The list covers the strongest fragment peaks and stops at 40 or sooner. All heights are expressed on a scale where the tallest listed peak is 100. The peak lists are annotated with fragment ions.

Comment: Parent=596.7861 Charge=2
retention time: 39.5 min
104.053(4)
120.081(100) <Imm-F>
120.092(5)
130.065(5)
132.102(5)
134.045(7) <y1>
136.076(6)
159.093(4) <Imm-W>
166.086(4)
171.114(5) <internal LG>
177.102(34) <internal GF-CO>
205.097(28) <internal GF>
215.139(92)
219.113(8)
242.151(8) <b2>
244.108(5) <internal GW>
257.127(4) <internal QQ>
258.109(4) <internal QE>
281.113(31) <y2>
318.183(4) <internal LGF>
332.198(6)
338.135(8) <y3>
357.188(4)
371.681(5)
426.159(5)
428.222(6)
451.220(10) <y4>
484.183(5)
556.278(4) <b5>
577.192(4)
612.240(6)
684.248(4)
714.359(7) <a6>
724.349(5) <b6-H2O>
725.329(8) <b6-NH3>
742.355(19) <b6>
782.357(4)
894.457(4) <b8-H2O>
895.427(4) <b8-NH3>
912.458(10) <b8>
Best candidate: IQQEGWLGFD (prob. 0.99)
Formula: C55H77N13O17; Matched intensity: 64%; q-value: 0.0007; Observed mass: 1191.558 Da; Peptide ends: one end was not made by the enzyme

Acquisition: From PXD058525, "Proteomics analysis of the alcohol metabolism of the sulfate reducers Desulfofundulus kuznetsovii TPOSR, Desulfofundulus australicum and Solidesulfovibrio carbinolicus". Experimental condition: organism: Desulfofundulus kuznetsovii; strain: TPOSR; material: cells; genotype: wild type; treatment: electron donor: butanol; dose: 5 mM; medium: sulfate basal medium with cobalt and vitamin B12; time: mid-exponential phase; setting: 55 °C. Proteolysis: trypsin. The mass spectrometer used was Orbitrap Exploris 480, with HCD as the fragmentation method.